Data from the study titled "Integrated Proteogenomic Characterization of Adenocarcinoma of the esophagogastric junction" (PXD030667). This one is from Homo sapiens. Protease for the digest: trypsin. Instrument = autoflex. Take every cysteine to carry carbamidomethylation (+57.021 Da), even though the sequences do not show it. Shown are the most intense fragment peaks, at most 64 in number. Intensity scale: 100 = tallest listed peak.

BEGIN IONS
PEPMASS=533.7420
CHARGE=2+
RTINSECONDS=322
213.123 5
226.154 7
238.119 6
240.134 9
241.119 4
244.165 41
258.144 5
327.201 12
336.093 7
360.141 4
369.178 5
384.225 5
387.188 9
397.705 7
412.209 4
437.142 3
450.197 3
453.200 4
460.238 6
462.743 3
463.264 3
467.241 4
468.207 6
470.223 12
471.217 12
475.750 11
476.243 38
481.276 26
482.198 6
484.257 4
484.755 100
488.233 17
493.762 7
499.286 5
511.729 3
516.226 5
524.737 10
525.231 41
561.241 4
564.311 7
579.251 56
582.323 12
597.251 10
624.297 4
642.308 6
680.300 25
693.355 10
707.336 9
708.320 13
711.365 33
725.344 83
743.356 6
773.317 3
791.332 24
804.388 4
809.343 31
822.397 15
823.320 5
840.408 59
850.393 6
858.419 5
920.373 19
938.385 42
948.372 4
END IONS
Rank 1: KEETPGT(ph)PK (prob. 99%)
Formula: C42H72N11O19P
Monoisotopic mass: 1065.4744 Da
Share of listed intensity explained: 78%
Protein: Translocation protein SEC62 (SEC62, Q99442)
Location: 152-160
Organism: Homo sapiens
Stretches of unproven order: none
Assigned peaks: 226.154 y2-H2O | 240.134 b2-H2O | 241.119 b2-NH3 | 244.165 y2 | 258.144 b2 | 327.201 y3-H3PO4 | 336.093 internal PGT(ph) | 360.141 internal EET | 369.178 b3-H2O | 384.225 y4-H3PO4 | 387.188 b3 | 437.142 internal TPGT(ph) | 460.238 a4 | 470.223 b4-H2O | 481.276 y5-H3PO4 | 482.198 y4 | 484.755 parent-H3PO4++ | 488.233 b4 | 524.737 parent-H2O++ | 525.231 parent-NH3++ | 561.241 y5-H2O | 579.251 y5 | 582.323 y6-H3PO4 | 624.297 b6-H2O | 642.308 b6 | 680.300 y6 | 711.365 y7-H3PO4 | 725.344 b7-H3PO4 | 791.332 y7-H2O | 809.343 y7 | 822.397 b8-H3PO4 | 823.320 b7 | 840.408 y8-H3PO4 | 920.373 b8 | 938.385 y8